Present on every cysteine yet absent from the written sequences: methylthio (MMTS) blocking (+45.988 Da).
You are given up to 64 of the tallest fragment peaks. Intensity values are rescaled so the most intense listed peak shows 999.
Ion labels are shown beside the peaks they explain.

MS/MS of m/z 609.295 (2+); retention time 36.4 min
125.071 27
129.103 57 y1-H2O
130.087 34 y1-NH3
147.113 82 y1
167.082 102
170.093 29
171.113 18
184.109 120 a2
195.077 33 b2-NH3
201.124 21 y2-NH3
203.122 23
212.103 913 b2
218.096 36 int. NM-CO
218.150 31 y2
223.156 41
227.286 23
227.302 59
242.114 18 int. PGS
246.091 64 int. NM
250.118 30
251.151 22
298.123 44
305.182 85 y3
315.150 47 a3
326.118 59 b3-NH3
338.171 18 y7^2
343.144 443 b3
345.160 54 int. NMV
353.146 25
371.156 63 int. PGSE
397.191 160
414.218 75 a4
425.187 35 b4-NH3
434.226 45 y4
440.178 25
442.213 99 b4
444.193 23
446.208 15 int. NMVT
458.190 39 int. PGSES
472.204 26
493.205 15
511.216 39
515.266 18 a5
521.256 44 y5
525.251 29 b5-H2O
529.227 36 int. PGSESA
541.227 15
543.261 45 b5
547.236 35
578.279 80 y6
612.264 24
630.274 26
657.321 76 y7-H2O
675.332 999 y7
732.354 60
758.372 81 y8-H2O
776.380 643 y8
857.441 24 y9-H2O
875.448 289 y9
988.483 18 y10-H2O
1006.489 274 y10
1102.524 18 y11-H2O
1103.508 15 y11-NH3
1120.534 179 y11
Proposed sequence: PNMVTPGSESAK (confidence 0.99)
Formula: C50H84N14O19S | Calculated monoisotopic mass: 1216.5758 Da | Matched intensity: 86% | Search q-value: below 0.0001 | Protein: Fructose-bisphosphate aldolase 6, cytosolic (FBA6, Q9SJQ9) | Position in protein: 226-237 | Species: Arabidopsis thaliana | Precursor neutral mass: 1216.575 Da

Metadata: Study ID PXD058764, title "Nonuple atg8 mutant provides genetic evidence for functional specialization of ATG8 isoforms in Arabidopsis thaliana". The sample is from Arabidopsis thaliana. Sample conditions: strain: Col-0; material: seedlings, 7-day-old; extract: streptavidin pull-down of biotinylated proteins, on-bead trypsin digest. Protease: trypsin. Data were collected with HCD fragmentation on Orbitrap Exploris 480.